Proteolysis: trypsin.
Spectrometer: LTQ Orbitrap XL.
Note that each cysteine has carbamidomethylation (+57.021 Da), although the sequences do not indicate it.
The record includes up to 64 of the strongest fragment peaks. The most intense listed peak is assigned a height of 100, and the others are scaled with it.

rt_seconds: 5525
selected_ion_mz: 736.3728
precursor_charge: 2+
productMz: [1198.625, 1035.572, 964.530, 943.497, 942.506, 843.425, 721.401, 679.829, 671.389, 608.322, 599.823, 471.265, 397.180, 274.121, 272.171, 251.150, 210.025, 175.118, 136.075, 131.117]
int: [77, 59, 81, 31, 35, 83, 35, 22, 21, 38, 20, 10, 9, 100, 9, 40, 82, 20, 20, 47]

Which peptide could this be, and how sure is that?
LCYAGSVLHAQPR, probability 99%

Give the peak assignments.
136.08 = imm(Y), 175.12 = y1, 251.15 = internal-LH, 272.17 = y2, 274.12 = b2, 471.27 = y4, 599.82 = y11(2+), 608.32 = y5, 679.83 = y12(2+), 721.40 = y6, 964.53 = y9, 1035.57 = y10, 1198.63 = y11

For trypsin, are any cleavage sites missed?
None were missed.

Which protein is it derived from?
ATP phosphoribosyltransferase regulatory subunit (hisZ, Q88DD7), residues 104 to 116.

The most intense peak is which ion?
The peak at m/z 274.121 is b2: the first 2 residues (LC), charge 1+.

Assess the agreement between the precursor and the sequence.
Theoretical m/z = 736.3774, thus error = -6.2 ppm.